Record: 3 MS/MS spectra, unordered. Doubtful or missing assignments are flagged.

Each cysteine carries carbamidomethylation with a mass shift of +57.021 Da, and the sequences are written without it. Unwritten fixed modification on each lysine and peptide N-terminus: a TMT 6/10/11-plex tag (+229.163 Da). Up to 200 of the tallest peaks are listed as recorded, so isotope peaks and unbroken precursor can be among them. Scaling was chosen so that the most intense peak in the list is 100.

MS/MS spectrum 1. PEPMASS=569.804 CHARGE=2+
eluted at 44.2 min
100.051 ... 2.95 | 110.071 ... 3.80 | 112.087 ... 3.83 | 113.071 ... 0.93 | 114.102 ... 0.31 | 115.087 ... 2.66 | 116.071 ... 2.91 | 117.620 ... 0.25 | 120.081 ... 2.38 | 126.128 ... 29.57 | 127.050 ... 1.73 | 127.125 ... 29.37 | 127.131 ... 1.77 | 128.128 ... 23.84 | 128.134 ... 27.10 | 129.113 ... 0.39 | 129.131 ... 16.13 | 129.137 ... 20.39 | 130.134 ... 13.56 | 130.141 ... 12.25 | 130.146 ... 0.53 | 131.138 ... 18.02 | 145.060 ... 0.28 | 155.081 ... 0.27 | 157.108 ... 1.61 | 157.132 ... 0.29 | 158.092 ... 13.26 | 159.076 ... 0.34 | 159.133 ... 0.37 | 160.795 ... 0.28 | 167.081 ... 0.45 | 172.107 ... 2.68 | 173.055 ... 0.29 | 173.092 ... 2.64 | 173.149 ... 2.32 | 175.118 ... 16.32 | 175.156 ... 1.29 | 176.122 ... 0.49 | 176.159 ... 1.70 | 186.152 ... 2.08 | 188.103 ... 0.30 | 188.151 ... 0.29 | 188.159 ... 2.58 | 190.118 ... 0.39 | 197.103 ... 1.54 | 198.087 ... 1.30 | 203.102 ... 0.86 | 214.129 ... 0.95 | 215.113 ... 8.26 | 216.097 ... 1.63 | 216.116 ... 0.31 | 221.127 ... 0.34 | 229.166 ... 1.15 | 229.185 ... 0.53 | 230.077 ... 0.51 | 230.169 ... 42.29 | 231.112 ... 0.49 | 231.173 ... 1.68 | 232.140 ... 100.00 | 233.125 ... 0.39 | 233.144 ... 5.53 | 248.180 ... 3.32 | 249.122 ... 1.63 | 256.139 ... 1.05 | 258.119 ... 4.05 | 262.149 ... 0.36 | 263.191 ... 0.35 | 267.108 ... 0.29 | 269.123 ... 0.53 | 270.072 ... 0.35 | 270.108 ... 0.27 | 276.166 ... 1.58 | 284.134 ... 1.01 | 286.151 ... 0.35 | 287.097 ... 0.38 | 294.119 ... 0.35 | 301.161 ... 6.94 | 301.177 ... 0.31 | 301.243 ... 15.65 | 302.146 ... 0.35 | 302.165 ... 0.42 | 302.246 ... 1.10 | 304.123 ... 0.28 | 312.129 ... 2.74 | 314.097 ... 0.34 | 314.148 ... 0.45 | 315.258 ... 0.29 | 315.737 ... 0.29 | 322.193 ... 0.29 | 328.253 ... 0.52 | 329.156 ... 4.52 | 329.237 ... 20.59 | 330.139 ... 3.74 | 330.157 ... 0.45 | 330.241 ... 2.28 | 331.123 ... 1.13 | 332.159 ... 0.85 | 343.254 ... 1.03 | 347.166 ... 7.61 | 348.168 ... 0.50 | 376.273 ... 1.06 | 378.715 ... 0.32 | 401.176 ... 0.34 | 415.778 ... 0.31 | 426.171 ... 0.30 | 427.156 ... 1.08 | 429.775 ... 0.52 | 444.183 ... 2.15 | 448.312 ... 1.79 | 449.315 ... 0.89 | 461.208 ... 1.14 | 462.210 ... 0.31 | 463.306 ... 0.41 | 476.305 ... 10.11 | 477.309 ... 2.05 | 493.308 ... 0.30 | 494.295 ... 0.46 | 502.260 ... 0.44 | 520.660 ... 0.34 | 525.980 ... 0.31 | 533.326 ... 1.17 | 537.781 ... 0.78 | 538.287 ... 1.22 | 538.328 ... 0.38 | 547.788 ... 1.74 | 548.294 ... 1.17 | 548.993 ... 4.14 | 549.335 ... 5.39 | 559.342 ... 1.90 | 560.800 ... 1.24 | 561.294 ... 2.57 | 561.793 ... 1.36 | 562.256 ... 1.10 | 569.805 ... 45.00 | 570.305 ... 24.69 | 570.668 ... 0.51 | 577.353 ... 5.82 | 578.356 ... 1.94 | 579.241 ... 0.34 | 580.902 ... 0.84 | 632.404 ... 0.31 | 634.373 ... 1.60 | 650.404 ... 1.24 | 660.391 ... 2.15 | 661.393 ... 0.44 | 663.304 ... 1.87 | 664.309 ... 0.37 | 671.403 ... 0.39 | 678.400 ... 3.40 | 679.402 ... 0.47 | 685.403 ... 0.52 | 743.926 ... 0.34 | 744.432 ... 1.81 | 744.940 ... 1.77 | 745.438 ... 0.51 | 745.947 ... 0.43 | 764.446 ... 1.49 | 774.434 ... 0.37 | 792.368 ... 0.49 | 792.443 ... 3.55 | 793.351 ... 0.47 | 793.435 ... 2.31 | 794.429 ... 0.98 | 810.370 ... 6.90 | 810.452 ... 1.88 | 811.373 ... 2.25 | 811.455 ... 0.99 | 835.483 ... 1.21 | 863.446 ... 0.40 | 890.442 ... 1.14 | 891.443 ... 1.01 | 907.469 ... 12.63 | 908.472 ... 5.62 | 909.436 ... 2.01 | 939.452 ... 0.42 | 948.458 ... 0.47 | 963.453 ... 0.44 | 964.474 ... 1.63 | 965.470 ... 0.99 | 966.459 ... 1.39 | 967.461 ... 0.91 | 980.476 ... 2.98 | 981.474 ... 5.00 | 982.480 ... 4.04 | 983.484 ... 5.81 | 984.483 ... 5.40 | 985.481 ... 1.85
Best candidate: VFTTNN[+0.9840]GR, high
Modifications: deamidation on N6; Bonds covered: 7 of 7
Fragment assignments: y1 = 175.118; y2 = 232.140; y3 = 347.166; y4 = 461.208; y5 = 562.256; y6 = 663.304; y6++ = 332.159; y7 = 810.370; b1 = 329.237; b2 = 476.305; b3 = 577.353; b4 = 678.400; b5 = 792.443; b6 = 907.469; y1-H2O = 157.108; y1-NH3 = 158.092; y2-H2O = 214.129; y2-NH3 = 215.113; y3-H2O = 329.156; y3-NH3 = 330.139; y4-NH3 = 444.183; y7-H2O = 792.368; y7-NH3 = 793.351; b3-H2O = 559.342; b4-H2O = 660.391; b5-H2O = 774.434; b6-NH3 = 890.442; a1 = 301.243; a2 = 448.312; a4 = 650.404; a5 = 764.446; prec-H2O++ = 560.800; prec-NH3++ = 561.294; prec++ = 569.805; internal N[+0.9840]G-CO = 145.060; internal N[+0.9840]G = 173.055; internal TN-CO = 188.103; internal TN-H2O = 198.087; internal TT = 203.102; internal TN = 216.097; internal FT-CO = 221.127; internal NN[+0.9840] = 230.077; internal FT-H2O = 231.112; internal FT = 249.122; internal NN[+0.9840]G = 287.097; internal TNN[+0.9840] = 331.123; immonium R-NH3 = 112.087; immonium F = 120.081; immonium R = 129.113; whole tag = 230.169; reporter ion = 126.128; reporter ion = 127.125; reporter ion = 127.131; reporter ion = 128.128; reporter ion = 128.134; reporter ion = 129.131; reporter ion = 129.137; reporter ion = 130.134; reporter ion = 130.141; reporter ion = 130.146; reporter ion = 131.138; y1 13C = 176.122; y2-NH3 13C = 216.116; whole tag 13C = 231.173; y2 13C = 233.144; a1 13C = 302.246; y3-H2O 13C = 330.157; b1 13C = 330.241; y3 13C = 348.168; a2 13C = 449.315; y4 13C = 462.210; b2 13C = 477.309; prec-NH3++ 13C = 561.793; prec++ 13C = 570.305; b3 13C = 578.356; b4-H2O 13C = 661.393; y6 13C = 664.309; b4 13C = 679.402; y7 13C = 811.373; b6-NH3 13C = 891.443; b6 13C = 908.472

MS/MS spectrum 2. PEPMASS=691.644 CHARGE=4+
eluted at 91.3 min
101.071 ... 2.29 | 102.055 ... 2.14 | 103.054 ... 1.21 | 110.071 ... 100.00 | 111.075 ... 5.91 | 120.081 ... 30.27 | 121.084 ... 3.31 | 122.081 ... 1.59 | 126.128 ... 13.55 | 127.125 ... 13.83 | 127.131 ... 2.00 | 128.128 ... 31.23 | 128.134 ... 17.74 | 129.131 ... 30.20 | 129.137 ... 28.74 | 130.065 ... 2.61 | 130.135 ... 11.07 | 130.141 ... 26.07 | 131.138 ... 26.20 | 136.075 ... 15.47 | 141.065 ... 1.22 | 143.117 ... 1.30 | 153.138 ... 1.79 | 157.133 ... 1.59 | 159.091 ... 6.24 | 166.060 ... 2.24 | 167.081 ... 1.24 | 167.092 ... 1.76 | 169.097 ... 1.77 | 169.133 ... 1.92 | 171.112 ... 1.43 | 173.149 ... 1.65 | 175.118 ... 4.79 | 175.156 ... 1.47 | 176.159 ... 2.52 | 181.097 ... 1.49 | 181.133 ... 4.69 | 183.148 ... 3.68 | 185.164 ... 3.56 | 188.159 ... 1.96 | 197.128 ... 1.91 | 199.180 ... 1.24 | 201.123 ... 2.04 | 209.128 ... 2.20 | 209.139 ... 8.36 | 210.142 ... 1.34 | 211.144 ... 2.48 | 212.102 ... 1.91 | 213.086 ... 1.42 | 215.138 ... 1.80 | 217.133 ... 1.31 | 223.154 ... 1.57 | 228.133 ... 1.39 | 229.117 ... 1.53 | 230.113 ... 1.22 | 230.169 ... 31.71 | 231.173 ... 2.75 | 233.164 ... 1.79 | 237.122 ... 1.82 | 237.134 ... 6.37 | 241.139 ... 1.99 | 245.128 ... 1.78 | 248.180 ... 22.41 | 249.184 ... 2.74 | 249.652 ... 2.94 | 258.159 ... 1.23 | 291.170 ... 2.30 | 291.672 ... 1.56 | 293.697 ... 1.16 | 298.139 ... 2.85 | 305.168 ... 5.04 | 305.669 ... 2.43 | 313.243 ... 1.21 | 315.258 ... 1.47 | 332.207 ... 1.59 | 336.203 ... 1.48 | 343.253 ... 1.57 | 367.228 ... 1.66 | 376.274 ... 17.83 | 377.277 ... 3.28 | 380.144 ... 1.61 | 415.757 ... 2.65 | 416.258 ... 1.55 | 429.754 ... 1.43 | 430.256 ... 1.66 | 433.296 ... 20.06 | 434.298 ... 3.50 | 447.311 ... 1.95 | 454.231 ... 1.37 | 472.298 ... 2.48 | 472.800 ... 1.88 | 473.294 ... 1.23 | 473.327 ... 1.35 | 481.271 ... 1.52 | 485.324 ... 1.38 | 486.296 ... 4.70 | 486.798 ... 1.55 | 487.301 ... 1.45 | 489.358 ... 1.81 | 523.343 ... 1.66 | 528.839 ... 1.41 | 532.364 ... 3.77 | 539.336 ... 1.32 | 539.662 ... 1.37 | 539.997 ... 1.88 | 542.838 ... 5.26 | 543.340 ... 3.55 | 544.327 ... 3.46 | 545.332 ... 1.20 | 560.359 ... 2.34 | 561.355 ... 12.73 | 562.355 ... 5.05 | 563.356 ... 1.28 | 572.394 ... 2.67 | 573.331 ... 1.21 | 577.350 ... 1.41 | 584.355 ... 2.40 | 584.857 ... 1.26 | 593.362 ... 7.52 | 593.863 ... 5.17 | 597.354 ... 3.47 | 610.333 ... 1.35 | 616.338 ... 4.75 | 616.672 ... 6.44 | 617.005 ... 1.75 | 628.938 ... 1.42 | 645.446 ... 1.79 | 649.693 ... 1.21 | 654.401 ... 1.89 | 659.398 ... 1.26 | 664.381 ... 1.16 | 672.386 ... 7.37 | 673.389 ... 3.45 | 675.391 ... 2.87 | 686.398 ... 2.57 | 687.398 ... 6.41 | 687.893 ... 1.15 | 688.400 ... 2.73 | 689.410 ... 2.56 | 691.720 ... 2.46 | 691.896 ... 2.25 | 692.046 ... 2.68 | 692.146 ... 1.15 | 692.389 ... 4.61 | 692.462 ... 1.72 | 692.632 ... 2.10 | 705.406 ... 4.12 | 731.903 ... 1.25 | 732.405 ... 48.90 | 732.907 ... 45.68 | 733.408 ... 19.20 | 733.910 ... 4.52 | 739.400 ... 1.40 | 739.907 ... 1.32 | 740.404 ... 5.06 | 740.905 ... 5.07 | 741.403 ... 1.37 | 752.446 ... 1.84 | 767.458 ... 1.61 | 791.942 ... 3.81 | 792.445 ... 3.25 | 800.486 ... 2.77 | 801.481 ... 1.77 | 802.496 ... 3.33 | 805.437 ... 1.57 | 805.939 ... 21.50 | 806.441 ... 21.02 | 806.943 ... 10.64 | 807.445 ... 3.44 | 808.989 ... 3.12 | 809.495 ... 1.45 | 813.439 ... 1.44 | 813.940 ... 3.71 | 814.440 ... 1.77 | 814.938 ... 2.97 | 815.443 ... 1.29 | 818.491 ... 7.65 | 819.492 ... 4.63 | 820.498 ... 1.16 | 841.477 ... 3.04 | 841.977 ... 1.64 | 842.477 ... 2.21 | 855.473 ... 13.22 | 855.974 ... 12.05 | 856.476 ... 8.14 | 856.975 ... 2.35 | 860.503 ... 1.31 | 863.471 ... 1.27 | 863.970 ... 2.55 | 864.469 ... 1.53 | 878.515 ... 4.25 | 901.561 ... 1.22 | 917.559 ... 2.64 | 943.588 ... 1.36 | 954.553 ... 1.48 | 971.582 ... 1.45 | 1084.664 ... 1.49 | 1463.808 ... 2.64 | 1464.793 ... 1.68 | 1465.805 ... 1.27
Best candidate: ERVPFILTYDFIHVIQQGK at M+2, medium; ERVPFILTYDFIHVIQ[+0.9840]QGK at M+1, very low
Deamidation and a 13C precursor both add about 1 Da.
Species: Mus musculus
Fragment assignments, taking the likeliest candidate: y1 = 376.274; y2 = 433.296; y3 = 561.355; y5 = 802.496; y6 = 901.561; b2++ = 258.159; b5++ = 429.754; b6 = 971.582; b6++ = 486.296; b7 = 1084.664; b7++ = 542.838; b8++ = 593.362; b10 = 1463.808; b10++ = 732.405; b11++ = 805.939; y3-H2O = 543.340; y3-NH3 = 544.327; y4-NH3 = 672.386; b3-NH3 = 597.354; b5-NH3 = 841.477; b6-NH3 = 954.553; b8-H2O++ = 584.355; a6 = 943.588; internal VP-CO = 169.133; internal VP = 197.128; internal HV-CO = 209.139; internal LT = 215.138; internal PF-CO = 217.133; internal HV = 237.134; internal PF = 245.128; internal TYD = 380.144; immonium Q = 101.071; immonium E = 102.055; immonium H = 110.071; immonium F = 120.081; immonium Y = 136.075; whole tag = 230.169; reporter ion = 126.128; reporter ion = 127.125; reporter ion = 127.131; reporter ion = 128.128; reporter ion = 128.134; reporter ion = 129.131; reporter ion = 129.137; reporter ion = 130.135; reporter ion = 130.141; reporter ion = 131.138; immonium H 13C = 111.075; immonium F 13C = 121.084; internal HV-CO 13C = 210.142; whole tag 13C = 231.173; y1 13C = 377.277; b5++ 13C = 430.256; y2 13C = 434.298; b6++ 13C = 486.798; b6++ 13C2 = 487.301; y3-NH3 13C = 545.332; y3 13C = 562.355; y3 13C2 = 563.356; b8-H2O++ 13C = 584.857; b8++ 13C = 593.863; y4-NH3 13C = 673.389; b10++ 13C = 732.907; b10++ 13C2 = 733.408; b10++ 13C3 = 733.910; b11++ 13C = 806.441; b11++ 13C2 = 806.943; b11++ 13C3 = 807.445; b5-NH3 13C = 842.477

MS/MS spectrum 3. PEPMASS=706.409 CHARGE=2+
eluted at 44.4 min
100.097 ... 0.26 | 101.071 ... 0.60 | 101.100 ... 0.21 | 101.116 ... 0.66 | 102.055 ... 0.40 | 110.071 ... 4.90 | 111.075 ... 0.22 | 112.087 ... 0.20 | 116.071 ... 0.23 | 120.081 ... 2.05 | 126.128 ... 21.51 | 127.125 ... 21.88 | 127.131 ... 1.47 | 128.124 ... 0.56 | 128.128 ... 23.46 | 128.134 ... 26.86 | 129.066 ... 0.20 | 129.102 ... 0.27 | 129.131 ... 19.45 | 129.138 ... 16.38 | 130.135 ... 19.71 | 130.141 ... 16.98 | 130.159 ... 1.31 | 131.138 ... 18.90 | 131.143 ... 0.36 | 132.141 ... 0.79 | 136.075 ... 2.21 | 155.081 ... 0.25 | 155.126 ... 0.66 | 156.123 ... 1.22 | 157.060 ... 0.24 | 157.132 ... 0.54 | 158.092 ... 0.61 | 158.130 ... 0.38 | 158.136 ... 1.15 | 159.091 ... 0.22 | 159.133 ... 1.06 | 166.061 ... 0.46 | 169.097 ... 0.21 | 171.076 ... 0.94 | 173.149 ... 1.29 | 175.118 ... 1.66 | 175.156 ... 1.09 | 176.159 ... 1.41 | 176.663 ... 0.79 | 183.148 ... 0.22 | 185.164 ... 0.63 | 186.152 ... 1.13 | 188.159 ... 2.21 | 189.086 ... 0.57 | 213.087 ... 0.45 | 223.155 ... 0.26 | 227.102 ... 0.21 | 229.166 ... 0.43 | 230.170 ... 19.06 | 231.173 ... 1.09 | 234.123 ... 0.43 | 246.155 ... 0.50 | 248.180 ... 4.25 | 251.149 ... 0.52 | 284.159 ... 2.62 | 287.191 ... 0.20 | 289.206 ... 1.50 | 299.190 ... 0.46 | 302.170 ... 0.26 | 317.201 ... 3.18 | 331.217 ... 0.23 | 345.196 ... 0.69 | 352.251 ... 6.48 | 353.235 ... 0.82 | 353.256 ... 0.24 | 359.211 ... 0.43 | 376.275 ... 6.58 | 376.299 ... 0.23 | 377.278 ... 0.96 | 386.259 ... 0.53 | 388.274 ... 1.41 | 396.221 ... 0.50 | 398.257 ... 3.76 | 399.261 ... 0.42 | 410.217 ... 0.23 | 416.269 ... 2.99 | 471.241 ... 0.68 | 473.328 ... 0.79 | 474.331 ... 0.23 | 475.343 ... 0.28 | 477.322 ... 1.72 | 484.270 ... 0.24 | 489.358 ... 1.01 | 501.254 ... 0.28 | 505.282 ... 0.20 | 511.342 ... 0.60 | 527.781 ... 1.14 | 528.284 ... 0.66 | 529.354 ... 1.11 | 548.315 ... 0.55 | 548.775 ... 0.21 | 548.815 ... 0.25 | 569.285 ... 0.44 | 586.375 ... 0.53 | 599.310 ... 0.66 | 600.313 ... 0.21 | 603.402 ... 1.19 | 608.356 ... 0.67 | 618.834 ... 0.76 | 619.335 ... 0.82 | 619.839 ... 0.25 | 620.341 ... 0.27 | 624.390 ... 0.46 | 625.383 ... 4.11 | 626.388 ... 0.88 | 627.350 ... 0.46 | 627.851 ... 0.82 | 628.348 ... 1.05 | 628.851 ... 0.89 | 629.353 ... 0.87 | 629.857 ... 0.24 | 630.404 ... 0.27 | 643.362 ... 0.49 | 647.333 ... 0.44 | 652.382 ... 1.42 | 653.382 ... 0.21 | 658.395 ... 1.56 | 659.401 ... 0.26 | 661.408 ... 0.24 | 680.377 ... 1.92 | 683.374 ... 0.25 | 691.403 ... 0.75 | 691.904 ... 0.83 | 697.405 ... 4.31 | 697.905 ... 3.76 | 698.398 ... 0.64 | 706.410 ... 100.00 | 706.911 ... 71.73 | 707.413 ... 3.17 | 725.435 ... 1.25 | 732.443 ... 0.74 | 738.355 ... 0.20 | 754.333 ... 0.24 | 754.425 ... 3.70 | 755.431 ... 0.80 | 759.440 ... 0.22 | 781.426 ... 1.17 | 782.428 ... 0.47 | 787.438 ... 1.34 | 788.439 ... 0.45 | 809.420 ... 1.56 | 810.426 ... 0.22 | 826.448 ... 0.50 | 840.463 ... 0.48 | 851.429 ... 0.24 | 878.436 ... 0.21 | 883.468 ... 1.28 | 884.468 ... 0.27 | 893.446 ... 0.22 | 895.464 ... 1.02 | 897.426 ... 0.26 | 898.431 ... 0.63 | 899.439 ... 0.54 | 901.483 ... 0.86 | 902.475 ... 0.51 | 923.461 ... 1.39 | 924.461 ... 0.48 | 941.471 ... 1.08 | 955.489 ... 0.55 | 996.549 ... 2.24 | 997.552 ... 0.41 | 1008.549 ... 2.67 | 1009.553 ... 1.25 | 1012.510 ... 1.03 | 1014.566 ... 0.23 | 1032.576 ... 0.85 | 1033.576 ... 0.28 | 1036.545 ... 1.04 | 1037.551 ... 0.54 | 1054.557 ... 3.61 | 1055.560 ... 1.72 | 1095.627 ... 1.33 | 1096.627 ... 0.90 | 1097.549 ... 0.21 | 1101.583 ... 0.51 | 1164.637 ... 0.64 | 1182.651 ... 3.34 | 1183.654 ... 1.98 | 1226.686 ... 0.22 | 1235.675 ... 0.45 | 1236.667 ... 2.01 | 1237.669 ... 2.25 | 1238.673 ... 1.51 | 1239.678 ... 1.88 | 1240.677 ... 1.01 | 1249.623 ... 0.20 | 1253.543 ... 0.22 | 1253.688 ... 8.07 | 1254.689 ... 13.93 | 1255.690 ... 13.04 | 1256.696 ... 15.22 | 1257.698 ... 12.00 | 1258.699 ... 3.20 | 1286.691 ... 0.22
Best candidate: SVIEENIK with a sodium ion in place of a proton (+21.982 Da) (unlocalised), fairly high
Species: Mus musculus
Fragment assignments: y1 = 376.275; y2 = 489.358; y3 = 603.402; y4 = 754.425; y5 = 883.468; y6 = 996.549; y7 = 1095.627; y7++ = 548.315; b1 = 317.201; b2 = 416.269; b3 = 529.354; b4 = 658.395; b5 = 809.420; b6 = 923.461; b7 = 1036.545; y3-NH3 = 586.375; b2-H2O = 398.257; b3-H2O = 511.342; a1 = 289.206; a2 = 388.274; a4 = 630.404; a5 = 781.426; a6 = 895.464; a7 = 1008.549; prec-H2O++ = 697.405; prec++ = 706.410; immonium E = 102.055; whole tag = 230.170; reporter ion = 126.128; reporter ion = 127.125; reporter ion = 127.131; reporter ion = 128.124; reporter ion = 128.128; reporter ion = 128.134; reporter ion = 129.131; reporter ion = 129.138; reporter ion = 130.135; reporter ion = 130.141; reporter ion = 131.138; reporter ion = 131.143; reporter ion 13C = 132.141; whole tag 13C = 231.173; y1 13C = 377.278; b2-H2O 13C = 399.261; y7++ 13C = 548.815; b4 13C = 659.401; prec-H2O++ 13C = 697.905; prec++ 13C = 706.911; prec++ 13C2 = 707.413; y4 13C = 755.431; a5 13C = 782.428; b5 13C = 810.426; y5 13C = 884.468; b6 13C = 924.461; y6 13C = 997.552; a7 13C = 1009.553; b7 13C = 1037.551; y7 13C = 1096.627

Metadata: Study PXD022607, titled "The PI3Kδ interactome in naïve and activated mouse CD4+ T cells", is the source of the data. The sample analysed here came from Mus musculus. Streptavidin pull-down of p110δ-AviTag or control from lysates; in-gel trypsin digestion; TMT10plex labelling; high-pH reversed-phase fractionation; nLC-MS/MS on Q Exactive Plus with HCD. Conditions of this sample: material: CD4+ T cell blasts; extract: streptavidin affinity purification; mixed: p110δ-AviTag vs control pull-down, unstimulated vs TCR-stimulated. Digest: trypsin. The instrument in this experiment was Q Exactive Plus; ions were fragmented by HCD.